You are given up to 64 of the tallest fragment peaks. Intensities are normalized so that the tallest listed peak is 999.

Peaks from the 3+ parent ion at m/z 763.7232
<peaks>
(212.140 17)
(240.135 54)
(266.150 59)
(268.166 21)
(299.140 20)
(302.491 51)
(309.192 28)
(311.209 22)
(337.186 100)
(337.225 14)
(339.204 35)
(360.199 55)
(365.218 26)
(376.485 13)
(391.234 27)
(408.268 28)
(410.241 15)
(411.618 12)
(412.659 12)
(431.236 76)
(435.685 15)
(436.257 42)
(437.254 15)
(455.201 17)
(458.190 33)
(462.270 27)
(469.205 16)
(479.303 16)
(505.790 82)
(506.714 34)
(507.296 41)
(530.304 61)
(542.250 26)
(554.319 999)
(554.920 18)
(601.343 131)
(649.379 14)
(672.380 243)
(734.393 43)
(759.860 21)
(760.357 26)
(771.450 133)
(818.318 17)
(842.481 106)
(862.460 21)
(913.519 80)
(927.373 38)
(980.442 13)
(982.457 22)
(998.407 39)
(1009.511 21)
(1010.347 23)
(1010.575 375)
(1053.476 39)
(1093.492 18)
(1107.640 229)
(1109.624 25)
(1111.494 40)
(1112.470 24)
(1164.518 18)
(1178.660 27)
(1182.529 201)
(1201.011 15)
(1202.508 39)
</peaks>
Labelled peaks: 240.135 int PAA, 266.150 int APP, 268.166 int PVA, 337.186 int APPA, 339.204 int PAAV, 360.199 y4, 365.218 int PPVA, 391.234 int PPPV, 410.241 int PAAVA, 431.236 y5, 436.257 int PPAAV, 462.270 int PPPVA, 505.790 y12^2+, 507.296 int PPAAVA, 530.304 y6, 554.319 y13^2+, 601.343 y7, 672.380 y8, 771.450 y9, 818.318 b6, 842.481 y10, 913.519 y11, 1010.575 y12, 1093.492 b9-18, 1107.640 y13, 1111.494 b9, 1164.518 b10-18, 1178.660 y14, 1182.529 b10
Proposed sequence: LAAC[+305.0682]GPPPVAPPAAVAAVAGGAR
Confidence: moderate, 80%
Observed mass: 2288.148 Da

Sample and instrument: Sample source (organism): Homo sapiens. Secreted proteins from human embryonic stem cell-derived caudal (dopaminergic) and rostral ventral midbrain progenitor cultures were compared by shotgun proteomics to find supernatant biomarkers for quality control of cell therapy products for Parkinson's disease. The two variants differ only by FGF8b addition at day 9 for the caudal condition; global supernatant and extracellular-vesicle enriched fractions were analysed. Sample conditions: method: label-free LC-MS/MS, Q Exactive HF-X. The protein sample was treated with trypsin for digestion. Ion dissociation was performed by HCD.